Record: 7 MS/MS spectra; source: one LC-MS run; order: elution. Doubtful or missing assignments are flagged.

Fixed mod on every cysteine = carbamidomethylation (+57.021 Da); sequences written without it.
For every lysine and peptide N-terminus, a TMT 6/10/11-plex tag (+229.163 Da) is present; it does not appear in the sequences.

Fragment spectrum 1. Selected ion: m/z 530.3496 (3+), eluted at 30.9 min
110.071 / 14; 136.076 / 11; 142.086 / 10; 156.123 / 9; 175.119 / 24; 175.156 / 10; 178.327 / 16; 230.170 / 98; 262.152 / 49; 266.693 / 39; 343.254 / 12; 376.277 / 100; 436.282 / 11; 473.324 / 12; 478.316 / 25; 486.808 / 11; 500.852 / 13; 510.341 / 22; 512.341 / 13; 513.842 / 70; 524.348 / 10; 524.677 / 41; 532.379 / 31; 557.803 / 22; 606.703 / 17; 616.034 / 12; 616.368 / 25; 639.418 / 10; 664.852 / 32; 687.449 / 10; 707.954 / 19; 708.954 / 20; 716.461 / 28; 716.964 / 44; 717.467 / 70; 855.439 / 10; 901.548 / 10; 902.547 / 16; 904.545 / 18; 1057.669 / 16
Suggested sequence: no peptide assigned
Neutral mass: 1588.027 Da

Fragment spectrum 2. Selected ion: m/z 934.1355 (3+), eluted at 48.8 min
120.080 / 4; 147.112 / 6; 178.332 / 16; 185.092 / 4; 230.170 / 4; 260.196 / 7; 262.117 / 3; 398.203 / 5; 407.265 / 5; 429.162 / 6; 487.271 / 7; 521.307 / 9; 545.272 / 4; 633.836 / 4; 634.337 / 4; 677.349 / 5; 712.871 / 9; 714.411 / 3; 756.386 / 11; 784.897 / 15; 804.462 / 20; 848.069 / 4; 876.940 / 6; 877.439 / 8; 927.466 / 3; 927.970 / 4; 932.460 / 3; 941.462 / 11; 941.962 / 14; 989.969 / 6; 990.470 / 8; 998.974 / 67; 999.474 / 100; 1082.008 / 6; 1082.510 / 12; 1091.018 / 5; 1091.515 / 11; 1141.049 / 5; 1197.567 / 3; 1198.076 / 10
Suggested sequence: no confident match
Neutral mass: 2799.385 Da

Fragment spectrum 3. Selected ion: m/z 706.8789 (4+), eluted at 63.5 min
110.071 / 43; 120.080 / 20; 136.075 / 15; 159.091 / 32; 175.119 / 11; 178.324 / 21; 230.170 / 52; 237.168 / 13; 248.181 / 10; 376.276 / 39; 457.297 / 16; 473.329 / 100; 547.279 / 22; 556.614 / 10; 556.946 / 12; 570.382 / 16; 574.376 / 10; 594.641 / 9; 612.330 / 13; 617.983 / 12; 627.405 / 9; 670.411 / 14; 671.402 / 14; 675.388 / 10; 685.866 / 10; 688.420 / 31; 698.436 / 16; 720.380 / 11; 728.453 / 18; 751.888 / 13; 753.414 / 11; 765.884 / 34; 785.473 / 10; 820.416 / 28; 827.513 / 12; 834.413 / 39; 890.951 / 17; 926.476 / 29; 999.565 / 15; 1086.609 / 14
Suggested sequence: no peptide assigned
Neutral mass: 2823.486 Da

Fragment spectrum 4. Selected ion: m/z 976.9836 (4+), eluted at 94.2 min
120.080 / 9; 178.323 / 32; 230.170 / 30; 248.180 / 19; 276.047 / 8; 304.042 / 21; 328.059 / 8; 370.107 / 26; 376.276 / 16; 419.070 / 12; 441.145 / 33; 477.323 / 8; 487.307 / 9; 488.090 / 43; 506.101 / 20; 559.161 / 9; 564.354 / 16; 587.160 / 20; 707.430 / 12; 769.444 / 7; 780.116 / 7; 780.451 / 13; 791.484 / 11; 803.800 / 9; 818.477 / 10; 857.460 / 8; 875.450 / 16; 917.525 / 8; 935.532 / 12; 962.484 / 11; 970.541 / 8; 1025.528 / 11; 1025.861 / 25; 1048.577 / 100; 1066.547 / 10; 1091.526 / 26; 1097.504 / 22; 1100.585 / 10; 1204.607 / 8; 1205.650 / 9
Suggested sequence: no reliable match
Neutral mass: 3903.905 Da

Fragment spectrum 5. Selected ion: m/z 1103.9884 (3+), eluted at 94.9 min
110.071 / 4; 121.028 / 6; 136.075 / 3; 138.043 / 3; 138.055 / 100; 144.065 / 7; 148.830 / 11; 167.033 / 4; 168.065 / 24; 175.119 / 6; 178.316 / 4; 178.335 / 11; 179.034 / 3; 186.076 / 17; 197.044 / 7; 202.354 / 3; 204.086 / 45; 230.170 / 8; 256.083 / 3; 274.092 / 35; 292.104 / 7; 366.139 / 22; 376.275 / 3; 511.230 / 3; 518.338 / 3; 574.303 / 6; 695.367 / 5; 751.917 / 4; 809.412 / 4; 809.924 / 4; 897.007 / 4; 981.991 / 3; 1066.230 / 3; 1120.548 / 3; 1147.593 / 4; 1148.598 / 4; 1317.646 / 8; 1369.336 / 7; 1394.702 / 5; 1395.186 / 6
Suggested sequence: no peptide assigned
Neutral mass: 3308.943 Da

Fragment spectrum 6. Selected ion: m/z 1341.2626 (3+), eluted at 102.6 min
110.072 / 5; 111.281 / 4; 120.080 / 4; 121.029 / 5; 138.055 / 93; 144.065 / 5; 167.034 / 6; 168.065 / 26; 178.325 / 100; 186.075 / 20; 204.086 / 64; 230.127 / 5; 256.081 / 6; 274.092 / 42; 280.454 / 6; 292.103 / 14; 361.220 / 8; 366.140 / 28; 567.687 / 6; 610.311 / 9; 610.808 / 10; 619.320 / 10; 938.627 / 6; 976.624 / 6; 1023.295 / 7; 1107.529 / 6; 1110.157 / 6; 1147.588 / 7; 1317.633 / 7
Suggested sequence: no reliable match
Neutral mass: 4020.766 Da

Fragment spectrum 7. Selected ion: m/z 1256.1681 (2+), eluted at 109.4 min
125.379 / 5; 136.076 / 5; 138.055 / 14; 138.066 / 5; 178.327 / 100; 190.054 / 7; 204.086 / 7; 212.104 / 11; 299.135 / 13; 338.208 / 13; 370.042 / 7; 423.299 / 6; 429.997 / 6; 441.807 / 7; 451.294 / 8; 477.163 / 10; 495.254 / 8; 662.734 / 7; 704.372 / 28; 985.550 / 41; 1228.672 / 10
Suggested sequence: no peptide assigned
Neutral mass: 2510.322 Da

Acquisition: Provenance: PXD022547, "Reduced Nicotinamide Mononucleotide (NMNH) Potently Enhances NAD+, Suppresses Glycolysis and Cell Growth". The sample comes from Homo sapiens. The study tests whether reduced nicotinamide mononucleotide (NMNH) raises NAD+ and NADH more strongly than NMN and how it affects glycolysis, the TCA cycle and cell growth. Proteomics of human cultured cells treated with NMNH or control used TMT sixplex labelling, so each run holds a mix of conditions, apparently split into HPLC fractions. Recorded for this sample: material: cultured cells. The peptides result from digestion with trypsin. Spectra were acquired by HCD fragmentation; the instrument was Orbitrap Fusion Lumos.